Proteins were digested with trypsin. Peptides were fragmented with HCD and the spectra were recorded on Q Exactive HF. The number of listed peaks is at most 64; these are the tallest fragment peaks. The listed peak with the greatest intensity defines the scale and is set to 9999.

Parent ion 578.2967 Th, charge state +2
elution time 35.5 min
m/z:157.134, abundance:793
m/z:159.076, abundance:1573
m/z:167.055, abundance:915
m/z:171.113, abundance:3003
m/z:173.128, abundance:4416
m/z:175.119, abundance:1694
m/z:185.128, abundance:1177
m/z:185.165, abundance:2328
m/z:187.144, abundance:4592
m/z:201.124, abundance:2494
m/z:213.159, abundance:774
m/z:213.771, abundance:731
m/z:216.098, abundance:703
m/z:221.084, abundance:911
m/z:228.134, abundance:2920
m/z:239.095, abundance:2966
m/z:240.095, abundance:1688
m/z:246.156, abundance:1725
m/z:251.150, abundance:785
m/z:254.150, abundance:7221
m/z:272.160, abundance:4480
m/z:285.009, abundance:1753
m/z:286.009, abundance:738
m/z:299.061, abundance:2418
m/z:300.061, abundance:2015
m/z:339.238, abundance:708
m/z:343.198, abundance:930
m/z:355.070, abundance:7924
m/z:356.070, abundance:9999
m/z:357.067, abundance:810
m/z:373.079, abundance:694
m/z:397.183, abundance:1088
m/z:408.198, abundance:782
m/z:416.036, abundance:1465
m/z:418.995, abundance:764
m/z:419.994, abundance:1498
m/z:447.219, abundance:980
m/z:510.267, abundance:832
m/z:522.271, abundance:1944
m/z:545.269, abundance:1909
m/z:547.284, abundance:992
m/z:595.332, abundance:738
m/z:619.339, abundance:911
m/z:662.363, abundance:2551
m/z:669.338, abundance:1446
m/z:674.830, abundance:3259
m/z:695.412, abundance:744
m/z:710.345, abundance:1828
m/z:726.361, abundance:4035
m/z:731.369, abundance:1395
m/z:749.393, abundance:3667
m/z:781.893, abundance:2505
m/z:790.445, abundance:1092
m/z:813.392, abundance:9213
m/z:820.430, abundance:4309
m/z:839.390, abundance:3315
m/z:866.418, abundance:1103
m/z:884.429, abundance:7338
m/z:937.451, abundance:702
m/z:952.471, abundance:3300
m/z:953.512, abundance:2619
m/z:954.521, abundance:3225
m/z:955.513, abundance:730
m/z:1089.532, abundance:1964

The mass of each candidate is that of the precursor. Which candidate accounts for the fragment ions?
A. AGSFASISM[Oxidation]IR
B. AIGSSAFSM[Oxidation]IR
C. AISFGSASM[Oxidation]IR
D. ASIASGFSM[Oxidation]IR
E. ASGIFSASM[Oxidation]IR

The answer is D. Matched b and y ions per candidate: 3 for A, 4 for B, 5 for C, 9 for D and 4 for E.

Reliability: confident, 99%
Identified fragments: 159.076 b2; 175.119 y1; 216.098 internal-ASG; 254.150 b3-18; 272.160 b3; 343.198 b4; 522.271 y4; 662.363 y6-64; 669.338 y5; 726.361 y6; 749.393 y7-64; 813.392 y7; 820.430 y8-64; 866.418 y8-18; 884.429 y8